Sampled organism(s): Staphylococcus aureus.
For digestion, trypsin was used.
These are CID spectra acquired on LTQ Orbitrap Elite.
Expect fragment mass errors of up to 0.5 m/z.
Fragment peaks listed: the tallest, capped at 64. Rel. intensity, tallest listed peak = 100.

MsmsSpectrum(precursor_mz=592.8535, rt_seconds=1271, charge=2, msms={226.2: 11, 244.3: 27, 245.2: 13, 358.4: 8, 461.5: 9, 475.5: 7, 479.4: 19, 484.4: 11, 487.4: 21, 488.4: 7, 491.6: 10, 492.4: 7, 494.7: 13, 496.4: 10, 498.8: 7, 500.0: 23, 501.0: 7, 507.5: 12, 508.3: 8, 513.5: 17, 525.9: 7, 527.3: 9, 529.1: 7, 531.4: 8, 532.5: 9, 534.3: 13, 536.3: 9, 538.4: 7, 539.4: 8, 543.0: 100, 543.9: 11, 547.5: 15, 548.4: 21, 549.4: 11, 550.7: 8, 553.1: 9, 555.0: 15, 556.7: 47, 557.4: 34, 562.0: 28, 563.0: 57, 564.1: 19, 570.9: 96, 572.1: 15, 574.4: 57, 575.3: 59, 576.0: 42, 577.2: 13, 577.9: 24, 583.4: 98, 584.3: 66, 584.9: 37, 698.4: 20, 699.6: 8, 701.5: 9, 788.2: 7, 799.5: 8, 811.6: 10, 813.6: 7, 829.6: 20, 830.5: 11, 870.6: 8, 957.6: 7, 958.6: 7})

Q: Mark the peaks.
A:
487.4  y4
701.5  y6 +VD
829.6  y7 +Q
957.6  y8 +K
479.4  y8++
484.4  b4
583.4  b5 +V
698.4  b6 +D
811.6  b7 +I
244.3  y2-NH3
488.4  y4 M+1
699.6  b6 M+1
830.5  y7 M+1

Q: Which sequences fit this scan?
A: NLKQVDIINK (99%)